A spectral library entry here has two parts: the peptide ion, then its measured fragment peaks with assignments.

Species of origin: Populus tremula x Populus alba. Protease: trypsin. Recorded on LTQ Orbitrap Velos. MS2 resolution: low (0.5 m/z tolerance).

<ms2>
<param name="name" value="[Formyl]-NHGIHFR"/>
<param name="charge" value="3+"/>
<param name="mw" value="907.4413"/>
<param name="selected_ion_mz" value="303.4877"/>
<mzs>110.05 208.98 211.65 230.19 256.22 280.14 283.07 285.21 291.83 294.31 297.66 315.32 322.28 383.99 389.06 424.09 433.24 450.32 459.36 520.32</mzs>
<intensities>3 4 1 9 5 10 6 8 11 12 100 10 14 2 4 2 2 5 2 1</intensities>
<ann>"Imm-H" "" "" "y3++" "" "b2" "" "b5-H2O++" "" "b5++" "precursor-H2O+++" "y5++" "y2" "" "" "" "" "b4" "y3" ""</ann>
</ms2>
Match probability: 85%